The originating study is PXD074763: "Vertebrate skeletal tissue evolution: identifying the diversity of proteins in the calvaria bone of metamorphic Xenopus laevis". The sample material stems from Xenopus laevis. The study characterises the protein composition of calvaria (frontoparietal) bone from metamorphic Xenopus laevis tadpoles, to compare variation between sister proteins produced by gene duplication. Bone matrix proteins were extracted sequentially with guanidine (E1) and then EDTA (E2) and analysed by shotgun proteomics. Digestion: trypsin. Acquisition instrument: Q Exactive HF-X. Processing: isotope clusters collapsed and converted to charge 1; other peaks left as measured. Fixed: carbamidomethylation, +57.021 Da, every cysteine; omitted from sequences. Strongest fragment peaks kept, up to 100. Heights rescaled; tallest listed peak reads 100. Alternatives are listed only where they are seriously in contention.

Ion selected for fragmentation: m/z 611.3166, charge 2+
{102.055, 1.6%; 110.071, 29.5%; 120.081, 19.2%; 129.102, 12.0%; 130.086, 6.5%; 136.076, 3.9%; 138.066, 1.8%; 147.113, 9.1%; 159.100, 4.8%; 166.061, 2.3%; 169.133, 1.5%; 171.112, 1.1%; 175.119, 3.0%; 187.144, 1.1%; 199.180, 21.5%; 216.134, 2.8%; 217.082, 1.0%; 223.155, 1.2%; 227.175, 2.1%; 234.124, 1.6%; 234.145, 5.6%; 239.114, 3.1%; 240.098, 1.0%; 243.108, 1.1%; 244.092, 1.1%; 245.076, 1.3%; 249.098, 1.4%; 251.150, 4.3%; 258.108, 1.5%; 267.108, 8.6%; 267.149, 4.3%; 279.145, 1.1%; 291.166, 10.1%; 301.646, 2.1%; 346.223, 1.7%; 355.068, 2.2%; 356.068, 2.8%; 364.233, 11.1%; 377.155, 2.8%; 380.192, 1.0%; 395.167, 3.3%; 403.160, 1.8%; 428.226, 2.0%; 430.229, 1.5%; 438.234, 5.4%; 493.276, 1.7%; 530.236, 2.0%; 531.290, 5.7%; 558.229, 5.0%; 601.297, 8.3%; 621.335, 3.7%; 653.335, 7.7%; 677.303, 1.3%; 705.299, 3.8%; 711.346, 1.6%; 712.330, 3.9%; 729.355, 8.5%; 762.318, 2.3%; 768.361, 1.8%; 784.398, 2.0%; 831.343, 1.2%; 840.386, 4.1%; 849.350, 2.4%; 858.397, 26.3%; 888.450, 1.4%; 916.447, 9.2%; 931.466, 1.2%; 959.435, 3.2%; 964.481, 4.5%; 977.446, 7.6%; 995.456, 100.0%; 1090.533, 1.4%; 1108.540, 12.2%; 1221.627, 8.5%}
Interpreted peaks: [(147.113, "y1"), (234.145, "y2"), (291.166, "y3"), (438.234, "y4"), (601.297, "y5"), (729.355, "y6"), (858.397, "y7"), (995.456, "y8"), (1108.540, "y9"), (227.175, "b2"), (364.233, "b3"), (493.276, "b4"), (621.335, "b5"), (784.398, "b6"), (931.466, "b7"), (129.102, "y1-H2O"), (130.086, "y1-NH3"), (216.134, "y2-H2O"), (711.346, "y6-H2O"), (712.330, "y6-NH3"), (840.386, "y7-H2O"), (977.446, "y8-H2O"), (1090.533, "y9-H2O"), (346.223, "b3-H2O"), (199.180, "a2"), (1221.627, "precursor"), (223.155, "IH-CO internal"), (239.114, "HE-CO internal"), (240.098, "EQ-H2O internal"), (249.098, "HE-H2O internal"), (251.150, "IH internal"), (258.108, "EQ internal"), (267.108, "HE internal"), (377.155, "HEQ-H2O internal"), (380.192, "IHE internal"), (395.167, "HEQ internal"), (558.229, "HEQY internal"), (102.055, "imm(E)"), (110.071, "imm(H)"), (120.081, "imm(F)"), (136.076, "imm(Y)")]
Likeliest peptide: IIHEQYFGSK - 99%
Chemical formula: C57H84N14O16; Calculated mass: 1220.6190 Da; Mass error: -0.3 ppm; Neutral mass: 1220.619 Da; Termini: one end was not made by the enzyme; Order not fixed by the main ion series: none